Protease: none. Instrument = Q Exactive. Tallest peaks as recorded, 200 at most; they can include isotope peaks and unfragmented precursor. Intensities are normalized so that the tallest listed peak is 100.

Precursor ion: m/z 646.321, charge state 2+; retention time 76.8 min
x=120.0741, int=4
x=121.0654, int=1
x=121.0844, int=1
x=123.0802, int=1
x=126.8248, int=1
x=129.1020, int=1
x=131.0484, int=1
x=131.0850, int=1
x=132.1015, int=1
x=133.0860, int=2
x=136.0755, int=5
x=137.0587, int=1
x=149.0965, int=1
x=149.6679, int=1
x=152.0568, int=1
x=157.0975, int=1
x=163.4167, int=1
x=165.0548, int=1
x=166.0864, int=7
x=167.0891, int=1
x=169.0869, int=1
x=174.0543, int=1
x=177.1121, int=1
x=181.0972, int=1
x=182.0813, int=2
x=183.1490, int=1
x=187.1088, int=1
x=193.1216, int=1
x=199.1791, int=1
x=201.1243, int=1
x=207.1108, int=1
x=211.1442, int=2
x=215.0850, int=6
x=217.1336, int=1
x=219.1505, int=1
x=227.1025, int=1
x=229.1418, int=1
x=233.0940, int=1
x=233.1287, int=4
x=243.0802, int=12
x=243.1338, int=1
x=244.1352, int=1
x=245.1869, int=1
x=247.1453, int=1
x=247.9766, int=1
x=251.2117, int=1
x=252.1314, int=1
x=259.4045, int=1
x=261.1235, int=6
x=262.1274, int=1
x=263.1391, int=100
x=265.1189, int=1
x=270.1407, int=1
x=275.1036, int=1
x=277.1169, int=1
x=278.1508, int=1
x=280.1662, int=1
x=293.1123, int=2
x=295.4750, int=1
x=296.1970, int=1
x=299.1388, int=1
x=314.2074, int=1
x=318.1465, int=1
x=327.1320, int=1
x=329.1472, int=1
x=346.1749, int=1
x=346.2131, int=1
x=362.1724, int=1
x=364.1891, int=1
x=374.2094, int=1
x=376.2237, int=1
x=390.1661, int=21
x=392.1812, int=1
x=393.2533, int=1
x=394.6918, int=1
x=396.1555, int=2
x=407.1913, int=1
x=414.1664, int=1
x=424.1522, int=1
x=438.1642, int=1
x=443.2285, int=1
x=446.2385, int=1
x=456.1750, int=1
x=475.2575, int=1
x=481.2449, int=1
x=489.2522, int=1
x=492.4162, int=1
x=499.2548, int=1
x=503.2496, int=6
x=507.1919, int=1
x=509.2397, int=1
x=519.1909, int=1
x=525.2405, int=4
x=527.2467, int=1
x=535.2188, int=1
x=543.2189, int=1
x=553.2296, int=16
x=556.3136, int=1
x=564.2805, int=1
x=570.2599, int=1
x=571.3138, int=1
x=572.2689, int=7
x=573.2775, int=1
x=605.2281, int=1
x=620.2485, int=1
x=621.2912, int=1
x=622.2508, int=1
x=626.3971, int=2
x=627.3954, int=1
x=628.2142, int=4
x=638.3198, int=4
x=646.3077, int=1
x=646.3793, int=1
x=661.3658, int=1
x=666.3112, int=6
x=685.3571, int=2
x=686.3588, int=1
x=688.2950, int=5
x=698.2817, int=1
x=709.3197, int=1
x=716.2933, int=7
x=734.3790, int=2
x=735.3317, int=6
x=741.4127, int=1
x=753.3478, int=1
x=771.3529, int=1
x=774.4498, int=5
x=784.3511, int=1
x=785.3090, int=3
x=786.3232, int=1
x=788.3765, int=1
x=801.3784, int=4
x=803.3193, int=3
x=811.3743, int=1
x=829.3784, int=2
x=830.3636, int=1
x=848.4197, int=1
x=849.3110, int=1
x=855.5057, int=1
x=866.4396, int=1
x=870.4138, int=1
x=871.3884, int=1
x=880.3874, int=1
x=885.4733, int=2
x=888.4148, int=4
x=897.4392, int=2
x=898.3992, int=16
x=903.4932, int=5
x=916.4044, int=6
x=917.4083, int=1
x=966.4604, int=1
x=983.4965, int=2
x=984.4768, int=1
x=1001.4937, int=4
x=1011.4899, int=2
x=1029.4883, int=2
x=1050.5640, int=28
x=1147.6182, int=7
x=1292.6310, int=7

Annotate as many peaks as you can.
166.0864 y1 +F
263.1391 y2 +P
376.2237 y3 +L
211.1442 b2 +LP
374.2094 b3 +Y
503.2496 b4 +E
666.3112 b5 +Y
829.3784 b6 +Y
916.4044 b7 +S
1029.4883 b8 +L
811.3743 b6-H2O
898.3992 b7-H2O
1011.4899 b8-H2O
183.1490 a2
346.2131 a3
475.2575 a4
638.3198 a5
801.3784 a6
888.4148 a7
1001.4937 a8
201.1243 internal SL
233.1287 internal PY-CO
261.1235 internal PY
265.1189 internal YE-CO
275.1036 internal YE-H2O
293.1123 internal YE
299.1388 internal YY-CO
327.1320 internal YY
346.1749 internal YSL-H2O
364.1891 internal YSL
390.1661 internal PYE
396.1555 internal YYS-H2O
414.1664 internal YYS
438.1642 internal YEY-H2O
456.1750 internal YEY
527.2467 internal YYSL
553.2296 internal PYEY
716.2933 internal PYEYY
803.3193 internal PYEYYS
136.0755 imm(Y)
167.0891 y1 M+1
262.1274 internal PY M+1
917.4083 b7 M+1

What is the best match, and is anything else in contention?
LPYEYYSLPF
Match confidence: confident, 99%

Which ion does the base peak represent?
The peak at m/z 263.1391 is the ion y2, which here means the last 2 residues (PF), charge 1+.

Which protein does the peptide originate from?
Transmembrane 9 superfamily member 4 (TM9SF4, Q92544), residues 54 to 63.

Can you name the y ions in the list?
y1, y2 and y3.

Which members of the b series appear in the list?
b2, b3, b4, b5, b6, b7 and b8.